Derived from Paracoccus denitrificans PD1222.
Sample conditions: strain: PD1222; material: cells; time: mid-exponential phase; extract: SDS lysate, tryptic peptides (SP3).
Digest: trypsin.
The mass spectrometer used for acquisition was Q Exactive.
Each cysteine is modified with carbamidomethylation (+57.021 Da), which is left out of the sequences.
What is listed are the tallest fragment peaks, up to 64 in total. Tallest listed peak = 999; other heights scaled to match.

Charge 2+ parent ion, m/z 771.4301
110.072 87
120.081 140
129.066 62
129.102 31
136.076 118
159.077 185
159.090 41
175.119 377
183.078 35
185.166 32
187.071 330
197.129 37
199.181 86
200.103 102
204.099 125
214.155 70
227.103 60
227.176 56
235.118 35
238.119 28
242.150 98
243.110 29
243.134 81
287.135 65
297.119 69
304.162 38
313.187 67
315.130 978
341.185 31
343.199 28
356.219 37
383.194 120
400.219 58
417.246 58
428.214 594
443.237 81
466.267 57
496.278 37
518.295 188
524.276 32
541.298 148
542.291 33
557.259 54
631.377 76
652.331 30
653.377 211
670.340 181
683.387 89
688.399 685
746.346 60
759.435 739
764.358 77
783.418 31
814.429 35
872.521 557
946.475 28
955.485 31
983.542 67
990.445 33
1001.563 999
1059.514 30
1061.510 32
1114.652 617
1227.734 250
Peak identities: 129.066 -> AG internal, 159.077 -> a2, 175.119 -> y1, 187.071 -> b2, 199.181 -> LL-CO internal, 200.103 -> AQ internal, 214.155 -> QL-CO internal, 227.176 -> LL internal, 242.150 -> QL internal, 243.134 -> LE internal, 287.135 -> a3, 297.119 -> b3-H2O, 304.162 -> y2, 313.187 -> AQL internal, 315.130 -> b3, 343.199 -> AGLT internal, 356.219 -> LLE internal, 400.219 -> y3-NH3, 417.246 -> y3, 428.214 -> b4, 518.295 -> y4, 524.276 -> b5-NH3, 541.298 -> b5, 631.377 -> y5, 652.331 -> b6-H2O, 670.340 -> b6, 688.399 -> y6, 759.435 -> y7, 783.418 -> b7, 872.521 -> y8, 1001.563 -> y9, 1114.652 -> y10, 1227.734 -> y11
Proposed sequence: DAQLLEIAGLTLER
Confidence: 99%
Mods: none | Elemental formula: C67H116N18O23 | Calculated mass: 1540.8461 Da | Mass error: -0.3 ppm | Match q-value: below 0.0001 | Order not fixed by the main ion series: D1-A2